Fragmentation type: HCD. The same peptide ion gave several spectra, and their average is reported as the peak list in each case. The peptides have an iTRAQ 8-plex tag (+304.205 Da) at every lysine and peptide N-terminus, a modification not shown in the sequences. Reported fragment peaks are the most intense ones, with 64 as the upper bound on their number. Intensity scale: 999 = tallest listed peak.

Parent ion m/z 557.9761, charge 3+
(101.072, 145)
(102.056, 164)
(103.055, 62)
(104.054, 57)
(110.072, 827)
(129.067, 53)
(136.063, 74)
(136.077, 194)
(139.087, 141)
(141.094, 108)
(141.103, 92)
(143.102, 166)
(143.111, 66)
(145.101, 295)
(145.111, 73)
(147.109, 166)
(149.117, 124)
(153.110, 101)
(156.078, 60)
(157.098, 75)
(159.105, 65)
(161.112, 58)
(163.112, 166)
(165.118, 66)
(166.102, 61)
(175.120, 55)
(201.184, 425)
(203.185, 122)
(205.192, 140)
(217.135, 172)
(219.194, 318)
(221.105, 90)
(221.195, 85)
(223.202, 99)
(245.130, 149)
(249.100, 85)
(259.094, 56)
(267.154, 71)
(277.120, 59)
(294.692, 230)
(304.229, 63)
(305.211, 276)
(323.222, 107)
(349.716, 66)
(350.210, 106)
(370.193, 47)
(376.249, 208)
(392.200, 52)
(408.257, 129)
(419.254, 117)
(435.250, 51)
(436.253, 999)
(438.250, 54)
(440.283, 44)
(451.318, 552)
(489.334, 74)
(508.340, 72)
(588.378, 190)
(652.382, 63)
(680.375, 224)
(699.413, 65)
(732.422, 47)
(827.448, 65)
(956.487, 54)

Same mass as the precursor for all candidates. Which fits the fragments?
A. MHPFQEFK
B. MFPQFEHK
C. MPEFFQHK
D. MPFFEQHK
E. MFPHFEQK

Answer: D
b and y ions matched: 2 for A, 5 for B, 5 for C, 7 for D and 3 for E.

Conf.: 99%
Annotated peaks:
101.072: immonium Q
102.056: immonium E
104.054: immonium M
110.072: immonium H
294.692: y2^2+
305.211: tag ion
350.210: y3-NH3^2+
392.200: internal PFF
408.257: a1
436.253: b1
451.318: y1
588.378: y2
652.382: a3
680.375: b3
699.413: y3-NH3
827.448: b4
956.487: b5